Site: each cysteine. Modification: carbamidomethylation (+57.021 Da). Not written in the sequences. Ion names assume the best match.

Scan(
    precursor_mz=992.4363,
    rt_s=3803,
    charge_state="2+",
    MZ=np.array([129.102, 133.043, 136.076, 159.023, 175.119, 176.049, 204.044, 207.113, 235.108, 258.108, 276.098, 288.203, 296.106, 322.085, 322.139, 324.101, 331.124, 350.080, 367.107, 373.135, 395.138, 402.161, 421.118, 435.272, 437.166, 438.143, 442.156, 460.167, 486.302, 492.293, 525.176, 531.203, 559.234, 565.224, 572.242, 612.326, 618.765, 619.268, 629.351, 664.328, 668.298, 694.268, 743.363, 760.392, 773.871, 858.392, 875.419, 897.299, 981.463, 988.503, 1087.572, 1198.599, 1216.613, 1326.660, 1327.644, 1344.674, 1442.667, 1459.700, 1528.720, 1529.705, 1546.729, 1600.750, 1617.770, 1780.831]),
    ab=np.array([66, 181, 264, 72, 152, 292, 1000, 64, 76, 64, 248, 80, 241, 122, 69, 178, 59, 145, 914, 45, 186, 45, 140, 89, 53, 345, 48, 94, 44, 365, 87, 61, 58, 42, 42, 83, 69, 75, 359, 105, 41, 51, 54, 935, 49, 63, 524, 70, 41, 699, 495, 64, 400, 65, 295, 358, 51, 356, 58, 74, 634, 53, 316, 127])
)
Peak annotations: 133.04 is Imm-C(cam), 136.08 is Imm-Y, 175.12 is y1+, 176.05 is a1+, 204.04 is b1+, 207.11 is internal-YA-CO, 235.11 is internal-YA, 258.11 is internal-QE, 288.20 is y2+, 322.14 is internal-YAS, 331.12 is internal-SDQ, 367.11 is b2+, 373.14 is internal-DQE, 402.16 is internal-ASDQ, 435.27 is y3+, 437.17 is internal-YASD, 438.14 is b3+, 460.17 is internal-SDQE, 492.29 is y4+, 525.18 is b4+, 612.33 is y5-NH3+, 629.35 is y5+, 664.33 is y11-NH3++, 743.36 is y6-NH3+, 760.39 is y6+, 773.87 is y13++, 858.39 is y7-NH3+, 875.42 is y7+, 897.30 is b7+, 988.50 is y8+, 1087.57 is y9+, 1198.60 is y10-H2O+, 1216.61 is y10+, 1326.66 is y11-H2O+, 1327.64 is y11-NH3+, 1344.67 is y11+, 1442.67 is y12-NH3+, 1459.70 is y12+, 1528.72 is y13-H2O+, 1529.71 is y13-NH3+, 1546.73 is y13+, 1600.75 is y14-NH3+, 1617.77 is y14+, 1780.83 is y15+
Top candidate: [+43.0058]-CYASDQEVLDMHGFLR (prob. 0.99)
Modifications: carbamylation on the N-terminus
Mass error: -1.7 ppm
Explained intensity: 84%
Bonds covered: 15 of 15
Source protein: Protein PML (PML, P29590)
Residues: 338-353
Observed mass: 1982.858 Da
Residues the ladder does not order: none

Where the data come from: Sample species: Homo sapiens. Sample conditions: clinical group: histologically normal; time: adult; material: CD4+ T cells; extract: basic reversed-phase peptide fractionation; method: basic reversed-phase fractionation, LTQ Orbitrap Elite; fraction: 09. Digested with trypsin. Fragmentation was done with HCD.